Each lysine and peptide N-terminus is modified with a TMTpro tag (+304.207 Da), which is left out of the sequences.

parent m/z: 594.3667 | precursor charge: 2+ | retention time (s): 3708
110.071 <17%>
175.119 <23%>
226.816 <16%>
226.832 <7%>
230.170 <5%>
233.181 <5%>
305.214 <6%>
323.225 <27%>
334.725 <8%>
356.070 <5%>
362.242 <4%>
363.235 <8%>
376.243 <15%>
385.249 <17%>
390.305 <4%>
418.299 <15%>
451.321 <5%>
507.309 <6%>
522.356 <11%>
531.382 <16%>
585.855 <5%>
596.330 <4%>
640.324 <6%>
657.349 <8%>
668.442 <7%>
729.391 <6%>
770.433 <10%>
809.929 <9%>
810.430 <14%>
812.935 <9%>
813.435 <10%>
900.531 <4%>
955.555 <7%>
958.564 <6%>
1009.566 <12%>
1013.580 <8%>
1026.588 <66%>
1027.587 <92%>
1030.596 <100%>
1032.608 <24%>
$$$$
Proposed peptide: LLHTMLR (0.99)
Modified residues: only the fixed ones
Chemical formula: C47[13C]7H95N13[15N]2O12S
Precursor mass error: +0.6 ppm
Matched intensity: 26%
Precursor neutral mass: 1186.719 Da
Residues the ladder does not order: none
Annotated peaks: 175.12 y1, 657.35 y5, 770.43 y6, 418.30 b1, 531.38 b2, 668.44 b3, 385.25 b4^2, 900.53 b5, 507.31 b6^2, 640.32 y5-NH3, 376.24 b4-H2O^2, 390.31 a1, 585.86 precursor-NH3^2, 110.07 imm(H), 305.21 cleaved tag

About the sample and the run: The enzyme used for digestion was trypsin. Data were collected on Orbitrap Fusion Lumos.